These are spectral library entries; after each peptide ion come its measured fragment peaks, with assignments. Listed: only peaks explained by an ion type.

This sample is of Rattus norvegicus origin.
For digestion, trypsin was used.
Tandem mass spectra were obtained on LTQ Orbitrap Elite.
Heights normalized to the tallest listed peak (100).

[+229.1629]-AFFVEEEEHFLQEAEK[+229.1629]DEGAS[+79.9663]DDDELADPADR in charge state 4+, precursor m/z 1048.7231
(102.05,7.7) (E immonium)|(110.07,46.8) (H immonium)|(120.08,3.0) (F immonium)|(175.12,21.3) (y1)|
(230.17,9.5) (intact tag)|(241.08,2.0) (int(EE-H2O))|(257.14,2.8) (int(HF-CO))|(259.09,4.7) (int(EE))|
(267.11,3.7) (int(EH))|(284.12,2.1) (int(ADP))|(285.13,3.9) (int(HF))|(301.21,3.4) (b1)|
(440.23,2.6) (y4-H2O)|(441.21,6.3) (y4-NH3)|(448.28,5.2) (b2)|(458.24,100.0) (y4)|
(573.26,2.6) (y5)|(595.34,7.6) (b3)|(644.30,3.5) (y6)|(665.32,2.8) (b9-H2O^2+)|
(674.32,31.8) (b9^2+)|(694.41,10.5) (b4)|(747.86,14.9) (b10^2+)|(757.38,2.4) (y7)|
(804.40,5.6) (b11^2+)|(804.90,6.9) (b11^2+ isotope)|(823.46,12.0) (b5)|(868.43,5.3) (b12^2+)|
(886.43,6.2) (y8)|(932.95,3.2) (b13^2+)|(952.50,11.2) (b6)|(1001.46,5.1) (y9)|
(1015.46,2.5) (y17-H3PO4^2+)|(1015.96,3.5) (y17-H3PO4^2+ isotope)|(1024.23,5.3) (prec-H3PO4^4+)|(1024.48,8.9) (b15-NH3^2+)|
(1053.55,2.5) (a7)|(1081.54,13.5) (b7)|(1115.50,3.1) (y19-H3PO4^2+)|(1180.02,3.3) (y20-H3PO4^2+)|
(1182.59,3.3) (a8)|(1210.58,31.9) (b8)|(1244.05,4.6) (y21-H3PO4^2+)|(1300.60,7.9) (y22-H3PO4^2+)|
(1374.13,4.3) (y23-H3PO4^2+)|(1557.63,2.6) (y15-H3PO4)
Certainty: 99%

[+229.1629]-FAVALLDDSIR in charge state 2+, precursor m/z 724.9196
(120.08,37.1) (F immonium)|(175.12,50.7) (y1)|(230.17,100.0) (intact tag)|(375.24,50.9) (y3)|
(377.24,22.4) (b1)|(420.28,14.5) (a2)|(448.28,25.5) (b2)|(490.26,33.1) (y4)|
(547.35,17.8) (b3)|(618.39,24.3) (b4)|(718.37,13.8) (y6)|(731.47,14.8) (b5)|
(1074.62,15.1) (b8)
Certainty: 99%

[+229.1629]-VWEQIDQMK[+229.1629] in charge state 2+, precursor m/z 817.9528
(101.07,3.7) (Q immonium)|(230.17,100.0) (intact tag)|(301.24,27.7) (a1)|(329.24,33.7) (b1)|
(376.28,36.5) (y1)|(507.32,12.7) (y2)|(515.32,13.4) (b2)|(616.37,6.1) (a3)|
(618.36,5.5) (y3-NH3)|(635.37,25.8) (y3)|(644.36,16.3) (b3)|(750.40,12.7) (y4)|
(772.42,15.1) (b4)|(1000.53,15.4) (b6)
Certainty: 99%

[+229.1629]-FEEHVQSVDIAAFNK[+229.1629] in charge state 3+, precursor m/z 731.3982
(101.07,6.2) (Q immonium)|(110.07,44.8) (H immonium)|(120.08,7.2) (F immonium)|(198.09,3.5) (int(QS-H2O))|
(201.12,3.1) (int(DI-CO))|(216.10,4.5) (int(QS))|(228.13,6.1) (int(VQ))|(229.12,3.0) (int(DI))|
(230.17,40.8) (intact tag)|(297.16,6.1) (int(VQS-H2O))|(302.13,4.3) (int(SVD))|(315.17,3.6) (int(VQS))|
(376.28,25.3) (y1)|(377.24,3.8) (b1)|(386.69,100.0) (b4^2+)|(430.19,9.2) (int(QSVD))|
(436.23,26.9) (b5^2+)|(473.29,4.6) (y2-NH3)|(490.32,39.3) (y2)|(500.26,50.1) (b6^2+)|
(506.28,12.1) (b2)|(534.77,30.4) (b7-H2O^2+)|(543.77,22.0) (b7^2+)|(584.30,8.7) (b8-H2O^2+)|
(593.31,2.3) (b8^2+)|(607.33,9.2) (a3)|(635.32,71.3) (b3)|(637.39,40.6) (y3)|
(641.82,5.0) (b9-H2O^2+)|(642.31,10.6) (b9-NH3^2+)|(650.82,63.1) (b9^2+)|(691.40,2.7) (y4-NH3)|
(708.42,45.4) (y4)|(744.39,12.5) (a4)|(762.44,2.5) (y5-NH3)|(772.38,62.8) (b4)|
(779.46,44.4) (y5)|(843.46,3.9) (a5)|(871.45,25.8) (b5)|(892.54,12.6) (y6)|
(999.51,3.7) (b6)|(1007.57,18.5) (y7)|(1106.64,3.9) (y8)|(1193.67,6.3) (y9)|
(1300.64,4.3) (b9)|(1321.72,2.7) (y10)
Certainty: 99%